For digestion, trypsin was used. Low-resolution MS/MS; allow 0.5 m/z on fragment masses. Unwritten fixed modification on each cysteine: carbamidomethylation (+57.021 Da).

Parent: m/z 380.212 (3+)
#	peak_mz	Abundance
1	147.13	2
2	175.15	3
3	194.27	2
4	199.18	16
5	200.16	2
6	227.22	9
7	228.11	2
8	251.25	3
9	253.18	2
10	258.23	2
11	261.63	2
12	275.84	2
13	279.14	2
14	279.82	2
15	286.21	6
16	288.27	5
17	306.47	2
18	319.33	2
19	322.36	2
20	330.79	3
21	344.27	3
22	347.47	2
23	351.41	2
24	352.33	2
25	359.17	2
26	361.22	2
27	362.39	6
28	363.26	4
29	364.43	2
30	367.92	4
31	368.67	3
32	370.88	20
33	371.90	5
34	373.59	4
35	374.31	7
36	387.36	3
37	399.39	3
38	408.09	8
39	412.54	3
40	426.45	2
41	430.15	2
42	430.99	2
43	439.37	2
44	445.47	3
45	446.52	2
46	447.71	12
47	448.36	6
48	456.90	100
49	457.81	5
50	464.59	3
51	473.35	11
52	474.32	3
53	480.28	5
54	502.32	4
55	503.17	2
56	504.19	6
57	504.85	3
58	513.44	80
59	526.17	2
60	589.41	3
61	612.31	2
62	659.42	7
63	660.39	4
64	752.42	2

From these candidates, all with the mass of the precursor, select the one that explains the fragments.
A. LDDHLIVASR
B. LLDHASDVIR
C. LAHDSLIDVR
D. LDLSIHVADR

Answer: B
Compare the matched b and y ions: 4 for A, 17 for B, 7 for C and 4 for D.

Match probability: 99%
Peaks accounted for: 175.15 y(1) | 288.27 y(2) | 387.36 y(3) | 502.32 y(4) | 589.41 y(5) | 330.79 y(6)++ | 399.39 y(7)++ | 456.90 y(8)++ | 513.44 y(9)++ | 227.22 b(2) | 275.84 b(5)++ | 752.42 b(7) | 447.71 y(8)-H2O++ | 199.18 a(2)